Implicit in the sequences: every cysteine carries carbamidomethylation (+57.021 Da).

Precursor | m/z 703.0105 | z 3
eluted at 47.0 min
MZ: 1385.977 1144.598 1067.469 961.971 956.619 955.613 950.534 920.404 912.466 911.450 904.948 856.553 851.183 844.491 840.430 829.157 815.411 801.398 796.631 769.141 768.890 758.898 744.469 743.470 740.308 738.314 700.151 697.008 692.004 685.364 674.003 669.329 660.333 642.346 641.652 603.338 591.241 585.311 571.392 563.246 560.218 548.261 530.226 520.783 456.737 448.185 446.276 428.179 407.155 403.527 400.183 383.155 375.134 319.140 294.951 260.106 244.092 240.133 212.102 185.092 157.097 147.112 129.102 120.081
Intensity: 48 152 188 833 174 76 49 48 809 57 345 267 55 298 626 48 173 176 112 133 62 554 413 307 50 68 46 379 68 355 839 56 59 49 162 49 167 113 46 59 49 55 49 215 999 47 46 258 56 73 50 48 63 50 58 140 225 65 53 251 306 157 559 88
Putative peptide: SPNEYFSLEKPPDDELVK
Conf.: secure, 99%
Modifications: none; Theoretical neutral mass: 2106.0157 Da; Cleavages seen: 12 of 17; Source protein: Protocadherin alpha-4 (PCDHA4, Q9UN74); Position in protein: 173-190; Species: Homo sapiens; Order not fixed by the main ion series: S7-L8, P12-D13, D14-V17
Explained peaks: 147.11 is y1, 603.34 is y5, 815.41 is y7, 912.47 is y8, 456.74 is y8++, 520.78 is y9++, 585.31 is y10++, 685.36 is y12++, 758.90 is y13++, 840.43 is y14++, 904.95 is y15++, 961.97 is y16++, 641.65 is y16+++, 674.00 is y17+++, 185.09 is b2, 428.18 is b4, 591.24 is b5, 738.31 is b6, 1067.47 is b9, 129.10 is y1-H2O, 157.10 is a2, 400.18 is a4, 563.25 is a5, 697.01 is parent-H2O+++, 212.10 is int(PN), 244.09 is int(NE), 407.16 is int(NEY), 120.08 is imm. F

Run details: The sample comes from Homo sapiens. These are HCD spectra.